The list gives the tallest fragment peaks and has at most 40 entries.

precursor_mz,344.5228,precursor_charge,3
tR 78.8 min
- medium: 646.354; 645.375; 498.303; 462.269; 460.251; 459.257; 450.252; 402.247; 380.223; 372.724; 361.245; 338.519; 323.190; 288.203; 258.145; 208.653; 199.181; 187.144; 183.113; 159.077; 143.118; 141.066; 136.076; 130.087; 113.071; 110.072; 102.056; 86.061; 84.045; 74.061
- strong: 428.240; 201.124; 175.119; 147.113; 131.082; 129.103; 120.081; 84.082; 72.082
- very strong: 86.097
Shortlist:
1) GTEVFHTLK, 99%
Chemical formula: C47H74N12O14
Intensity explained: 64%
Peptide ends: one end was not made by the enzyme
Order not shown by the fragments: G1-T2, T7-L8
Matched peaks: L/I immonium (86.097); a2 (131.082); y1 (147.113); y1-H2O (129.103); V immonium (72.082); K-NH3 immonium (84.082); F immonium (120.081); y7-H2O++ (428.240); b2 (159.077); y1++ (74.061); H immonium (110.072); y1-NH3 (130.087); y5++ (323.190); E-H2O immonium (84.045); y5 (645.375); prec-H2O+++ (338.519); y3 (361.245); y4 (498.303); b2-H2O (141.066); y6++ (372.724); E immonium (102.056)

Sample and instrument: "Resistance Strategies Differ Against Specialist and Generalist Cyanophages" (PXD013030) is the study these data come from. The sample: organism: Synechococcus; treatment: cyanophage infection. The peptides come from proteins digested with trypsin. The instrument was Q Exactive, and the fragmentation method was HCD.